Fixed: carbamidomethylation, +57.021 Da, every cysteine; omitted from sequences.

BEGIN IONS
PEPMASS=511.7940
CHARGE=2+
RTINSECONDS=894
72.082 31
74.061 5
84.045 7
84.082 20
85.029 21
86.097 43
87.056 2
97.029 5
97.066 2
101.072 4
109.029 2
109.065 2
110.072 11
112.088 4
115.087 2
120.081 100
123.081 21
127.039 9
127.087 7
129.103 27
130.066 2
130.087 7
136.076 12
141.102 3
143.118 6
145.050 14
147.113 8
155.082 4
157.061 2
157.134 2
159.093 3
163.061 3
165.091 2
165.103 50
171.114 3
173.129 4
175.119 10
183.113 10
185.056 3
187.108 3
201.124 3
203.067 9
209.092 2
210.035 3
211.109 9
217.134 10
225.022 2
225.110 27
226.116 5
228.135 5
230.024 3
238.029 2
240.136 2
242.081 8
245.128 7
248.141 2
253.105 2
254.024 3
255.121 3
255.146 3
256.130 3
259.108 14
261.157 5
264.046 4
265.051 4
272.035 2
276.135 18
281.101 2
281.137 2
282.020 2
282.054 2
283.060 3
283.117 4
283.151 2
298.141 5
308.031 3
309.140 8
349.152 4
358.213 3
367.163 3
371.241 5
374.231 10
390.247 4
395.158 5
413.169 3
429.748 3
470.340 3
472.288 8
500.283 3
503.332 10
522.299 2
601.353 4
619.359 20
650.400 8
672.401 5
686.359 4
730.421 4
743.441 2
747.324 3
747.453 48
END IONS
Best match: FQPFLSRK (99%)
Modifications: none
Theoretical neutral mass: 1021.5709 Da
Mass error: +2.5 ppm
Intensity explained: 41%
Cleavages seen: 5 of 7
Protein match: CBS domain-containing protein (NITMOv2_1283, A0A0K2G9R5)
Location: 57-64
Organism: Nitrospira moscoviensis
Precursor neutral mass: 1021.573 Da
Residues whose order the peaks leave open: F1-Q2, S6-R7
Assigned peaks: 120.081: Imm-F, 747.453: y6+, 86.097: Imm-L/I, 129.103: y1-H2O+, 84.082: Imm-K-NH3, 276.135: b2+, 259.108: b2-NH3+, 374.231: y6++, 503.332: y4+, 147.113: y1+, 650.400: y5+, 130.087: y1-NH3+, 84.045: Imm-Q-NH3, 112.088: Imm-R-NH3, 101.072: Imm-Q, 390.247: y3+, 730.421: y6-NH3+, 358.213: PFL internal, 429.748: y7-NH3++, 248.141: a2+

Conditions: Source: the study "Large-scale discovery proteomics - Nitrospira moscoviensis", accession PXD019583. Material from Nitrospira moscoviensis was analysed. Sample conditions: strain: M-1; genome: NZ_CP011801.1; material: cells; medium: NOB mineral salts medium with nitrite; setting: membrane bioreactor, steady state; extract: membrane protein fraction (DDM solubilised). Digestion enzyme: trypsin. Recorded on Q Exactive.